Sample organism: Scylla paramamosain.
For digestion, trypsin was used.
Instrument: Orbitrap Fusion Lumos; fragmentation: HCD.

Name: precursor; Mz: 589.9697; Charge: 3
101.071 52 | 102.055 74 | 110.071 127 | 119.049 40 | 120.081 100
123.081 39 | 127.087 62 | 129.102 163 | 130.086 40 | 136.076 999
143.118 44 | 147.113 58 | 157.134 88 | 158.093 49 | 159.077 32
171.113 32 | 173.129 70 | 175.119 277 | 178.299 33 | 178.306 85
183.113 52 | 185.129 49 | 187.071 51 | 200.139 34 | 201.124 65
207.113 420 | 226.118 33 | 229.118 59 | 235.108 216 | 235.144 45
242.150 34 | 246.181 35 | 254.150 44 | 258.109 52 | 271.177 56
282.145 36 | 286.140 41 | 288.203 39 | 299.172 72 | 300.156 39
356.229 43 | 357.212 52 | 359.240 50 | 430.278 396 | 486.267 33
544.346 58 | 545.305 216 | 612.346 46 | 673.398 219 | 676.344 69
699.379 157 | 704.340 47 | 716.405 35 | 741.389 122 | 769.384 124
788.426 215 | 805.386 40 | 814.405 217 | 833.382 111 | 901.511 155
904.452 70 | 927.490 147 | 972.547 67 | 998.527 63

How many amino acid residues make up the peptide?
It has 15 residues.

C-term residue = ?
Lysine [K].

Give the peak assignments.
147.113  y_1
246.181  y_2
544.346  y_5
201.124  b_2
486.267  b_4
704.340  b_6
833.382  b_7
129.102  y_1-H2O
130.086  y_1-NH3
356.229  y_3-H2O
357.212  y_3-NH3
183.113  b_2-H2O
769.384  b_7-CH4SO
173.129  a_2
676.344  a_6
805.386  a_7
282.145  EGI-H2O internal
286.140  VEG internal
299.172  GIQ internal
300.156  EGI internal
101.071  Imm-Q
102.055  Imm-E
136.076  Imm-Y

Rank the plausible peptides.
* SIREM[Oxidation]AEYVEGIQVK | confident

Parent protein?
superoxide dismutase (D2KHX0), residues 40 to 54; number of other genes with the same peptide: 1.